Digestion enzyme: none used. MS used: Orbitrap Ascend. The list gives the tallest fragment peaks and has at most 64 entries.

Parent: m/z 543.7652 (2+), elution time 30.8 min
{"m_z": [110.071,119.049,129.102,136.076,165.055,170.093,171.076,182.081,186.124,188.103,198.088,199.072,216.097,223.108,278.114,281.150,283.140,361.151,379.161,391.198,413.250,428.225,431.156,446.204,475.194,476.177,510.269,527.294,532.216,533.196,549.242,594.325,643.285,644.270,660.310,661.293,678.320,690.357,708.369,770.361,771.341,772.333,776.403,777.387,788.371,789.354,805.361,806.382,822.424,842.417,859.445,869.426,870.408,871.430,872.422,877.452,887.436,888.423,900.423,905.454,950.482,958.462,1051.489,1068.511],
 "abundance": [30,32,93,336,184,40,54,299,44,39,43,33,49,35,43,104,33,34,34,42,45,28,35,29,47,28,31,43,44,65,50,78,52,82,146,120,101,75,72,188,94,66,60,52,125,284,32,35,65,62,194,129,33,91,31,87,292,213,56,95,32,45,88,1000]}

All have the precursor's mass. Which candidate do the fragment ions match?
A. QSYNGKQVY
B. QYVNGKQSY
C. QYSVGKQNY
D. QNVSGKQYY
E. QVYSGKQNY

The answer is QSYNGKQVY, option A.

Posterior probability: 99%
Fragment ions:
m/z 136.08: immonium Y
m/z 182.08: y1
m/z 186.12: int GK
m/z 188.10: a2
m/z 198.09: b2-18
m/z 199.07: b2-17
m/z 216.10: b2
m/z 278.11: int YN
m/z 281.15: y2
m/z 361.15: b3-18
m/z 379.16: b3
m/z 391.20: y3-18
m/z 413.25: int GKQV
m/z 428.23: int NGKQ
m/z 475.19: b4-18
m/z 476.18: b4-17
m/z 532.22: b5-18
m/z 533.20: b5-17
m/z 594.33: y5
m/z 660.31: b6-18
m/z 661.29: b6-17
m/z 678.32: b6
m/z 708.37: y6
m/z 788.37: b7-18
m/z 789.35: b7-17
m/z 806.38: b7
m/z 871.43: y7
m/z 877.45: a8
m/z 887.44: b8-18
m/z 888.42: b8-17
m/z 905.45: b8
m/z 958.46: y8